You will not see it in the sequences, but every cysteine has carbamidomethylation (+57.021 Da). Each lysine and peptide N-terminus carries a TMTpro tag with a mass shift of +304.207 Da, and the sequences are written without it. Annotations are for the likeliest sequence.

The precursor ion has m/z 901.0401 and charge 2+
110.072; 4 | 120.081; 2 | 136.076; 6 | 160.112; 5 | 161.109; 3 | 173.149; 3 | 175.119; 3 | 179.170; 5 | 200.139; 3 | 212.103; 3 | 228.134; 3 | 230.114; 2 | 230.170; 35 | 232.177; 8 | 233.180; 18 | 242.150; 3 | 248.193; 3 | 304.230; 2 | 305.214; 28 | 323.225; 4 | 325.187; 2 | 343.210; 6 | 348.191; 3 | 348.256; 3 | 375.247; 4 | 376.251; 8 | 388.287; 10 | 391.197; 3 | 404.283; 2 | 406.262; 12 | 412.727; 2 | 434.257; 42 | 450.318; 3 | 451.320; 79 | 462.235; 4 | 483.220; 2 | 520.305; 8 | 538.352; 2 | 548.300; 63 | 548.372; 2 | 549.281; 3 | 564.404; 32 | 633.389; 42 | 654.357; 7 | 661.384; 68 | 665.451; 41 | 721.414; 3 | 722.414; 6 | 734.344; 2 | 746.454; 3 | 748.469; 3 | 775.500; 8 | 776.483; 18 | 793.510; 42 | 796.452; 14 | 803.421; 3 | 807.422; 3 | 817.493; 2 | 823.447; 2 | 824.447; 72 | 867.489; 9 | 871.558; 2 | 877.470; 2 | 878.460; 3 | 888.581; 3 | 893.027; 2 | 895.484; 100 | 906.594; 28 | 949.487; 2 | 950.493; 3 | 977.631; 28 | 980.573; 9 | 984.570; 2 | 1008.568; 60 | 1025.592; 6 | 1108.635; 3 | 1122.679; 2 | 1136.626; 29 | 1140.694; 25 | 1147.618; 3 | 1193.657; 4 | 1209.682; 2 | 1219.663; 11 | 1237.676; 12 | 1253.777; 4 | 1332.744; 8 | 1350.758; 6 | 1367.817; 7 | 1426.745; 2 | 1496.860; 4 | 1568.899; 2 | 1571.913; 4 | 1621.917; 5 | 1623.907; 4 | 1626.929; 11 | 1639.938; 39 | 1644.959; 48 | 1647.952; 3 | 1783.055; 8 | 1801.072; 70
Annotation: 136.08 = imm Y | 200.14 = int(NI-CO) | 212.10 = int(QT-H2O) | 228.13 = int(NI) | 230.11 = int(QT) | 242.15 = int(IQ) | 305.21 = cleaved tag | 348.19 = int(IYA) | 391.20 = int(NIY) | 406.26 = a1 | 434.26 = b1 | 451.32 = y1 | 462.24 = int(NIYA) | 520.31 = a2 | 548.30 = b2 | 564.40 = y2 | 633.39 = a3 | 661.38 = b3 | 665.45 = y3 | 775.50 = y4-H2O | 776.48 = y4-NH3 | 793.51 = y4 | 796.45 = a4 | 807.42 = b4-NH3 | 824.45 = b4 | 867.49 = a5 | 877.47 = b5-H2O | 878.46 = b5-NH3 | 888.58 = y5-H2O | 895.48 = b5 | 906.59 = y5 | 977.63 = y6 | 980.57 = a6 | 1008.57 = b6 | 1108.64 = a7 | 1122.68 = y7-H2O | 1136.63 = b7 | 1140.69 = y7 | 1209.68 = a8 | 1219.66 = b8-H2O | 1237.68 = b8 | 1253.78 = y8 | 1332.74 = b9-H2O | 1350.76 = b9 | 1367.82 = y9 | 1801.07 = p
Ranking: {"ENIYAIQTLK": "99%"}
Modifications: only the fixed ones | Precursor error: +0.8 ppm | Matched intensity: 76% | Residues whose order the peaks leave open: none

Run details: The sample material stems from Python bivittatus. Sample conditions: material: heart ventricle tissue; mixed: pooled feeding timepoints (TMT multiplex). Proteins were subjected to digestion with trypsin. For these measurements the instrument was Q Exactive HF-X. Multiply charged fragments may be listed at their singly charged m/z, since the data were charge-deconvoluted.